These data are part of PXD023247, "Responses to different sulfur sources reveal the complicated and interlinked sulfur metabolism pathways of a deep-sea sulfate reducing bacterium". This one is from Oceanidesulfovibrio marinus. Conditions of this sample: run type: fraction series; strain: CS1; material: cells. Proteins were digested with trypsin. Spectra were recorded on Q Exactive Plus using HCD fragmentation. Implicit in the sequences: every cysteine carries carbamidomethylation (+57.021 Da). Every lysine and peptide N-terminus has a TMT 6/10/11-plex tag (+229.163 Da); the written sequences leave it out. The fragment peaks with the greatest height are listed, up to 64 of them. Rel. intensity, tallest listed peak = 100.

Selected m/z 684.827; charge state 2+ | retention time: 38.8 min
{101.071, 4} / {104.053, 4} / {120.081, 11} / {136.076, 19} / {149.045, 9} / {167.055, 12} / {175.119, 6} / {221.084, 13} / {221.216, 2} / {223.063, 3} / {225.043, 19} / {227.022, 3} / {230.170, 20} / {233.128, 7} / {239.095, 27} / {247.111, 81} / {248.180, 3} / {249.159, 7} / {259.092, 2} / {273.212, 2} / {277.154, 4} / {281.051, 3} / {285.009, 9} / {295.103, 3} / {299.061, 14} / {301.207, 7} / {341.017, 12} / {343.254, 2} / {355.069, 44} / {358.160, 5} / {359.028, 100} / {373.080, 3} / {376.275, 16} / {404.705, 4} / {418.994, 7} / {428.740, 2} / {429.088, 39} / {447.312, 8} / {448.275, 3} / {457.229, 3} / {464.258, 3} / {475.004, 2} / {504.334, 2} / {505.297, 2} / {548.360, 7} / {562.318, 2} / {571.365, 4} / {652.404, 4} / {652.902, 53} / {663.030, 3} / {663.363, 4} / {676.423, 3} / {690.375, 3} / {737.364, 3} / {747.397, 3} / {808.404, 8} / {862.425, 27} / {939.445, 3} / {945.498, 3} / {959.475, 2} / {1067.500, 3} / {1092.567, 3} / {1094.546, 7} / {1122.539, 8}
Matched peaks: 247.111 -> y2 | 301.207 -> b1 | 448.275 -> b2 | 505.297 -> b3 | 562.318 -> b4 | 690.375 -> b5 | 747.397 -> b6 | 862.425 -> b7 | 959.475 -> b8 | 1122.539 -> b9 | 273.212 -> a1 | 1094.546 -> a9 | 101.071 -> immonium Q | 104.053 -> immonium M | 120.081 -> immonium F | 136.076 -> immonium Y | 230.170 -> whole tag
What it could be: {"AFGGQGDPYPM": "99%"}
PTMs: only the fixed ones; Calculated monoisotopic mass: 1367.6383 Da; Intensity explained: 29%; Bonds covered: 9 of 10; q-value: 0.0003; Neutral mass: 1367.639 Da; Cleavage: one end was not made by the enzyme